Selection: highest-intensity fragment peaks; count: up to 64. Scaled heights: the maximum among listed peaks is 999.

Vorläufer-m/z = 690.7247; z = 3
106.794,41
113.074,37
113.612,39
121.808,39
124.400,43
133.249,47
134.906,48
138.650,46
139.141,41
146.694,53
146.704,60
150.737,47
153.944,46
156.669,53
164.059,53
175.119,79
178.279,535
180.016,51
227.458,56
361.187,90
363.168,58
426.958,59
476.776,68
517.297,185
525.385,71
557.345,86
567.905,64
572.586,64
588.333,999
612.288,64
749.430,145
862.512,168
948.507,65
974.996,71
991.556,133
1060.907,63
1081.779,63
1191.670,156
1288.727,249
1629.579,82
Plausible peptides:
1. [TMT6plex]-TWAPPPSIELTNFLVR: 99%
Explained intensity: 51% | Precursor neutral mass: 2069.152 Da | Peptide ends: one end was not made by the enzyme
Fragment annotation: {"175.119": "y1+", "749.430": "y6+", "862.512": "y7+", "991.556": "y8+", "1191.670": "y10+", "1288.727": "y11+", "517.297": "b2+", "588.333": "b3+", "948.507": "b7-H2O+", "363.168": "TNF internal"}

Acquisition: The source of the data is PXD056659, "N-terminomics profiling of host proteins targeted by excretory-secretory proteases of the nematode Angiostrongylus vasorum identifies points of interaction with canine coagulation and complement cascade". Organisms in this study: Canis lupus familiaris and Angiostrongylus vasorum. Sample details: material: serum; health: healthy; tmt channels: Angiostrongylus vasorum ESP-treated and PBS control, 5 dogs each; extract: post-polymer N-terminal peptides (TAILS). Enzyme: trypsin. MS/MS on Orbitrap Fusion Lumos, fragmentation by HCD.